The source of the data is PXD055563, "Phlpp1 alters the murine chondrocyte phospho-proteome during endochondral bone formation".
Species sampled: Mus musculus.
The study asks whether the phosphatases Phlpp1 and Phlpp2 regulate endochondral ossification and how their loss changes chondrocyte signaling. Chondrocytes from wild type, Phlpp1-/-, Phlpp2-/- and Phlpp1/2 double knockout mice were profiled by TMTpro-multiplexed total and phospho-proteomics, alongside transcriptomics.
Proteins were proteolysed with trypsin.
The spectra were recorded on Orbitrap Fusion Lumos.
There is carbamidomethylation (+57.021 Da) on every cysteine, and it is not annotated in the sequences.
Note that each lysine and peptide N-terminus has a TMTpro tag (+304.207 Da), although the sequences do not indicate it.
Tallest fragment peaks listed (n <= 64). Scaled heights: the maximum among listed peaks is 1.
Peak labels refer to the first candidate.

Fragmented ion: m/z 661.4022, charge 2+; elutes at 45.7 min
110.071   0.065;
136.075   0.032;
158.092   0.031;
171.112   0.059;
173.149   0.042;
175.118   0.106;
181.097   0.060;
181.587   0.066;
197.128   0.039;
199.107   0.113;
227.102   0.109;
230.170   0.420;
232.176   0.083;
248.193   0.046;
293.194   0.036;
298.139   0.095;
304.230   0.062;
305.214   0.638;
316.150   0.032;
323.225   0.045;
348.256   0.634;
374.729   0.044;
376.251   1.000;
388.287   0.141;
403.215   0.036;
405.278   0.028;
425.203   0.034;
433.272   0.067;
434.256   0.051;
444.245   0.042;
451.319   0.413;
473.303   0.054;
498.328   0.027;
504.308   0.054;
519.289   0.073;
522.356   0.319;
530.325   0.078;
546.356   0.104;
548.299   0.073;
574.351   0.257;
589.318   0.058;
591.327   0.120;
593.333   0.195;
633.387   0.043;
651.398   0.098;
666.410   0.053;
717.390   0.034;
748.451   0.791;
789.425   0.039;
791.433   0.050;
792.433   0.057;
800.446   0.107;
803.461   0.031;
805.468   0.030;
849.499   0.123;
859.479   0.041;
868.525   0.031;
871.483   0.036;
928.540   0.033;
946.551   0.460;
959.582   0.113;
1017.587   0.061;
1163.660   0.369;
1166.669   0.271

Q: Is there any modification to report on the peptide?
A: Modifications to report: none.

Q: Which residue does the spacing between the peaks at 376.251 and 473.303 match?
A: A residue mass of 97.053, that of proline (P), matches the observed gap of 97.052.

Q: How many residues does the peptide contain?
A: The peptide is 7 residues long.

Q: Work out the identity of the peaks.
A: 451.319: y1 +K, 522.356: y2 +A, 651.398: y3 +E, 748.451: y4 +P, 374.729: y4^2, 849.499: y5 +T, 946.551: y6 +P, 376.251: b1 +A, 473.303: b2 +P, 574.351: b3 +T, 800.446: b5 +PE, 871.483: b6 +A, 633.387: y3-H2O, 928.540: y6-H2O, 348.256: a1, 546.356: a3, 171.112: internal PT-CO, 181.097: internal PT-H2O, 199.107: internal PT, 227.102: internal PE, 298.139: internal PEA, 425.203: internal PTPE, 305.214: whole tag

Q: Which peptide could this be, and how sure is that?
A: APTPEAK
Probability correct: 99%

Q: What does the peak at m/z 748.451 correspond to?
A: The ion y4 accounts for m/z 748.451: the last 4 residues (PEAK), charge 1+.

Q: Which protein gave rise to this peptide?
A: Serine/threonine-protein kinase WNK1 (Wnk1, P83741), residues 1923 to 1929.